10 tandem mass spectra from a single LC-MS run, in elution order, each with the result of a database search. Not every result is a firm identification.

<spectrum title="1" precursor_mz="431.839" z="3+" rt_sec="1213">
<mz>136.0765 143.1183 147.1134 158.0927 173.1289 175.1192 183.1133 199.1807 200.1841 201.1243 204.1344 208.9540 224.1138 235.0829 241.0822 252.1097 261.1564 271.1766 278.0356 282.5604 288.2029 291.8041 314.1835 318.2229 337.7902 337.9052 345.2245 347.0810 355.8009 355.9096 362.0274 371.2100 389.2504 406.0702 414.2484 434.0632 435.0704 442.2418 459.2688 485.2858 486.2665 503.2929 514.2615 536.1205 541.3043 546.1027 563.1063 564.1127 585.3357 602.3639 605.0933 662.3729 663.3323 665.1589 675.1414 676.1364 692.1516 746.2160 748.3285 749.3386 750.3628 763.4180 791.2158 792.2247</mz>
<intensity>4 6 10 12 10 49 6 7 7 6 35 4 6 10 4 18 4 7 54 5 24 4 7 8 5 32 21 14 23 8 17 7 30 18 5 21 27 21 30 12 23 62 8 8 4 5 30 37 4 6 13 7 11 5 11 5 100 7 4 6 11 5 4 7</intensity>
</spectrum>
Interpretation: NHEEEVNTLR + an iron(III) ion in place of three protons (+52.911 Da) (site open)
Certainty: 0.90
Peak assignments:
mz,ion
158.0927,y1-NH3
175.1192,y1
224.1138,a2
235.0829,b2-NH3
252.1097,b2
271.1766,y2-NH3
288.2029,y2
389.2504,y3
406.0702,a3
434.0632,b3
485.2858,y4-H2O
486.2665,y4-NH3
503.2929,y4
563.1063,b4
585.3357,y5-NH3
602.3639,y5
692.1516,b5
791.2158,b6

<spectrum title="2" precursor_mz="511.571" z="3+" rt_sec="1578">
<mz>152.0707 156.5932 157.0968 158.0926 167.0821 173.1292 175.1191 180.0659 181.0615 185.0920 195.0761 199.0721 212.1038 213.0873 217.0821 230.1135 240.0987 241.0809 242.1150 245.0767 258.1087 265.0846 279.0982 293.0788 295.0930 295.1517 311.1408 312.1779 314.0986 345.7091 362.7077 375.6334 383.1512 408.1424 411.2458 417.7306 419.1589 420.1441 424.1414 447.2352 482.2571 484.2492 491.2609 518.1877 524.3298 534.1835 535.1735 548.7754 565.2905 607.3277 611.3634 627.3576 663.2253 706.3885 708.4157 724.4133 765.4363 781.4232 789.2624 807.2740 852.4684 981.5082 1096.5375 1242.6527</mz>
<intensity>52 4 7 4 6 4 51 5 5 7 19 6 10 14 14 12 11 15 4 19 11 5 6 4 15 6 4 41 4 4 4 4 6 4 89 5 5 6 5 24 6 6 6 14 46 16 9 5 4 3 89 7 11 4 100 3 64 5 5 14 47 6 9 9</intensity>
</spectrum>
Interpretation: unassigned

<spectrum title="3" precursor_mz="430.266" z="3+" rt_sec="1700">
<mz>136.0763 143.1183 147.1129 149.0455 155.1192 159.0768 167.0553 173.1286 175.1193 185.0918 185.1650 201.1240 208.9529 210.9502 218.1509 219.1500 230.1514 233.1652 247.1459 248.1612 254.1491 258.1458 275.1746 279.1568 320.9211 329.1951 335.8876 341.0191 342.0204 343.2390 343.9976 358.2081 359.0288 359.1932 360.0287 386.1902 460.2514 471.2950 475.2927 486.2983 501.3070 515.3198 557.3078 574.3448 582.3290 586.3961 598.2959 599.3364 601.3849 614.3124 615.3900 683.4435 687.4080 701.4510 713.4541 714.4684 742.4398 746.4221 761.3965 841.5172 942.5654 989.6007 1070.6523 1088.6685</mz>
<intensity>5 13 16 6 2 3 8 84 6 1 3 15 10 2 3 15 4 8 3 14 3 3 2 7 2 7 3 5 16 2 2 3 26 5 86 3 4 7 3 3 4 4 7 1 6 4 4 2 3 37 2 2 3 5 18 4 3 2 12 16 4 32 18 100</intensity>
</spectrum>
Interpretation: SLVSK[Dimethyl]GTLVQTK
Certainty: 0.55
Peak assignments:
mz,ion
147.1129,y1
159.0768,internal-GT
173.1286,a2
201.1240,b2
230.1514,y2-H2O
248.1612,y2
358.2081,y3-H2O
359.1932,y3-NH3
475.2927,y4
486.2983,y9-H2O^2
601.3849,y11^2
989.6007,y9
1070.6523,y10-H2O
1088.6685,y10

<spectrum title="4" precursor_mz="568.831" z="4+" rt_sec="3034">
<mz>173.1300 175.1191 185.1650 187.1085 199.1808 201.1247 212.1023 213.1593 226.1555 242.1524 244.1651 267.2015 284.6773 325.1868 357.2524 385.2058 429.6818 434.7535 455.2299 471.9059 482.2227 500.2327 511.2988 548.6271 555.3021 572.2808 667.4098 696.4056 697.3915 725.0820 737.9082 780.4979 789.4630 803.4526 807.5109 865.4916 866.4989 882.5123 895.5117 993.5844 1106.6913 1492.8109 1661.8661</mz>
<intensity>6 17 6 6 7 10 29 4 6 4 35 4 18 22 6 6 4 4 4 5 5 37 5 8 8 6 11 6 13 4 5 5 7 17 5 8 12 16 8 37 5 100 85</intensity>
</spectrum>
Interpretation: VSPR[Dimethyl]AASPAKPSSLDLVPNLPK
Certainty: 0.60
Next best: VSPRAASPAK[Dimethyl]PSSLDLVPNLPK (0.10)
Same sequence; the site is what is uncertain.
Peak assignments (first sequence):
mz,ion
173.1300,internal-SL-CO
185.1650,internal-LV-CO
187.1085,b2
201.1247,internal-SL
212.1023,internal-PN
213.1593,internal-LV
226.1555,y2-H2O
244.1651,y2
284.6773,y5^2
325.1868,internal-PNL
357.2524,y3
385.2058,internal-PSSL
500.2327,internal-PSSLD
511.2988,internal-PR[Dimethyl]AAS
667.4098,y6
697.3915,b7
725.0820,y21^3
737.9082,b15-H2O^2
780.4979,y7
803.4526,b16^2
865.4916,b9
895.5117,y8
993.5844,b10
1492.8109,b15

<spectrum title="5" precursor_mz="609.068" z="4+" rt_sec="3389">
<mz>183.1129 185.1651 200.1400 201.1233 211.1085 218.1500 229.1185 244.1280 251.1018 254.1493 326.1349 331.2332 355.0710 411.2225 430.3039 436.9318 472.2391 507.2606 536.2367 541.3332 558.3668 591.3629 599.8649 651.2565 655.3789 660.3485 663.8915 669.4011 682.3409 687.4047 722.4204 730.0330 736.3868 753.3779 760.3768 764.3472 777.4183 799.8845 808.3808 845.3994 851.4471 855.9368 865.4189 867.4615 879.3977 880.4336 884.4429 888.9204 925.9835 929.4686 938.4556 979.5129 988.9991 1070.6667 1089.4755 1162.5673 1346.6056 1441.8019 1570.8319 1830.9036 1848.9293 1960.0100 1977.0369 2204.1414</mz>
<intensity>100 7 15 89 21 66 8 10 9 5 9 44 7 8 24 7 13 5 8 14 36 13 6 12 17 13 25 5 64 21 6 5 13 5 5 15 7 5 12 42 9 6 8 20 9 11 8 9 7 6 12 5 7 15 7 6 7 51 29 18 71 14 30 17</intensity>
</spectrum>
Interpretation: EVDLKDYEDQQK[Methyl]QLEQVIAK
Certainty: 0.85
Peak assignments:
mz,ion
200.1400,y2-H2O
201.1233,a2
211.1085,b2-H2O
218.1500,y2
229.1185,b2
244.1280,internal-KD
326.1349,b3-H2O
331.2332,y3
430.3039,y4
472.2391,internal-DLKD
536.2367,internal-KDYE
541.3332,y5-NH3
558.3668,y5
599.8649,y10^2
655.3789,y11-NH3^2
663.8915,y11^2
669.4011,y6-H2O
682.3409,b6-H2O
687.4047,y6
777.4183,y13-NH3^2
808.3808,b13-H2O^2
845.3994,b7-H2O
865.4189,b14-NH3^2
867.4615,y14^2
938.4556,b15^2
1070.6667,y9
1089.4755,b9-H2O
1441.8019,y12
1570.8319,y13
1830.9036,y15-H2O
1848.9293,y15
1960.0100,y16-NH3
1977.0369,y16

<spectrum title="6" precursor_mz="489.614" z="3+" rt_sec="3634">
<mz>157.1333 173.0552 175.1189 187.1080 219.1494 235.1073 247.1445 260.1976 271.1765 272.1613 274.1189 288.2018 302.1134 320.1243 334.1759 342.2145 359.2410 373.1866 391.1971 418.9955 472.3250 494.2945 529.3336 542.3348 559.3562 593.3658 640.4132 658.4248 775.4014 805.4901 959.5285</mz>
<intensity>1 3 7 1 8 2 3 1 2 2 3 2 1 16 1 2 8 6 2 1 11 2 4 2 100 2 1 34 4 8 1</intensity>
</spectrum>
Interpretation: K[Dimethyl]TVTAMDVVYALK
Certainty: 0.35
Next best: [Dimethyl]-KTVTAMDVVYALK (0.05)
Same sequence; the site is what is uncertain.
Peak assignments (first sequence):
mz,ion
260.1976,y2
494.2945,y4
529.3336,b5
593.3658,y5
775.4014,b7

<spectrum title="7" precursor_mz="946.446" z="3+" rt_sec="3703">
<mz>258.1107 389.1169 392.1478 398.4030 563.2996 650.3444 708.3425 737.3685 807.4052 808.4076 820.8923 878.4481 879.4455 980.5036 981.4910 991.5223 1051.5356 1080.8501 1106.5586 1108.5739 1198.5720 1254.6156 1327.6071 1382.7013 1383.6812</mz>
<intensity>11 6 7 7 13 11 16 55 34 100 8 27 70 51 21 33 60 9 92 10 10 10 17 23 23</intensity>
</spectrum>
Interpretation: EK[Methyl]LC[Carbamidomethyl]YVALDFE[Methyl]NEM[Oxidation]ATAASSSSLEK
Certainty: 0.50
Next best: EK[Methyl]LC[Carbamidomethyl]YVALDFENE[Methyl]M[Oxidation]ATAASSSSLEK (0.20); E[Methyl]KLC[Carbamidomethyl]YVALDFE[Methyl]NEM[Oxidation]ATAASSSSLEK (0.10)
Same sequence; the site is what is uncertain.
Peak assignments (first sequence):
mz,ion
258.1107,internal-E[Methyl]N
563.2996,y5
650.3444,y6
708.3425,b5
737.3685,y7
807.4052,b6
808.4076,y8
878.4481,b7
879.4455,y9
980.5036,y10
991.5223,b8
1051.5356,y11
1106.5586,b9
1198.5720,y12
1327.6071,y13

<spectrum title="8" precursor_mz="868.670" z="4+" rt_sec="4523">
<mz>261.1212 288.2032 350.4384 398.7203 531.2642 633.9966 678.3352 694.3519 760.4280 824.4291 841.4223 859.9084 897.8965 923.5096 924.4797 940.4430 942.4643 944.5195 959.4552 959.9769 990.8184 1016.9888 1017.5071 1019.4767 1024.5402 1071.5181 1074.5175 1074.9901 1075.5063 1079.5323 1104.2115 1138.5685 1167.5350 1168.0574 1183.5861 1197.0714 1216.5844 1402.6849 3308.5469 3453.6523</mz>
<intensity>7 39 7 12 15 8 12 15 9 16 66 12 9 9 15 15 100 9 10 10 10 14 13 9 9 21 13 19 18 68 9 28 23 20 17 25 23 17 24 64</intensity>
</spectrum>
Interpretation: not identified

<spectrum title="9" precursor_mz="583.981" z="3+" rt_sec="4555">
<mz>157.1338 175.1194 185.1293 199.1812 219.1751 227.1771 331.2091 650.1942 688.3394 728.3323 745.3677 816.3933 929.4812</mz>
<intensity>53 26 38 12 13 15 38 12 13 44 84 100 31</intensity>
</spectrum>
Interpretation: ALLAYAFALAGNQDK[Formyl]R
Certainty: 0.40
Peak assignments:
mz,ion
157.1338,a2
175.1194,y1
185.1293,b2
199.1812,internal-LL-CO
227.1771,internal-LL
331.2091,y2
688.3394,y5
728.3323,y6-NH3
745.3677,y6
816.3933,y7
929.4812,y8

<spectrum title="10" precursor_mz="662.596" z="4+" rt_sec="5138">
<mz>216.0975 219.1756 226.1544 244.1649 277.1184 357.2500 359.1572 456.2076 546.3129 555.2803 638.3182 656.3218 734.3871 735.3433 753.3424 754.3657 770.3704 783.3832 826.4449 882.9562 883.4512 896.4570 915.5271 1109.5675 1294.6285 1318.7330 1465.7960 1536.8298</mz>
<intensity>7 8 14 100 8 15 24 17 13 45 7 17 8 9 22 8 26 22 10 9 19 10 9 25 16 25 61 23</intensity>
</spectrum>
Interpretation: KDDPVTNLNNAFEVAEK[Methyl]YLDIPK
Certainty: 0.55
Next best: KDDPVTNLNNAFE[Methyl]VAEKYLDIPK (0.10); KDDPVTNLNNAFEVAE[Methyl]KYLDIPK (0.10); KDDPVTNLNNAFEVAEKYLD[Methyl]IPK (0.10)
Same sequence; the site is what is uncertain.
Peak assignments (first sequence):
mz,ion
216.0975,internal-TN
226.1544,y2-H2O
244.1649,y2
277.1184,internal-FE
357.2500,y3
359.1572,b3
456.2076,b4
555.2803,b5
638.3182,b6-H2O
656.3218,b6
753.3424,b7-NH3
770.3704,b7
882.9562,y15^2
883.4512,b8
1318.7330,y11
1465.7960,y12
1536.8298,y13

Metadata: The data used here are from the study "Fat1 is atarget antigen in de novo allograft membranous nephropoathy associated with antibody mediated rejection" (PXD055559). Sample from Homo sapiens. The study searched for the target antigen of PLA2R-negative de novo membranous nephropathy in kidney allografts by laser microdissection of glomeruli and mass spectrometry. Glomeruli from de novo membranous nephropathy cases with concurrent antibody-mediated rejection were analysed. Sample details: material: kidney allograft glomeruli (laser-microdissected, FFPE). The proteins underwent trypsin digestion. MS used: Q Exactive.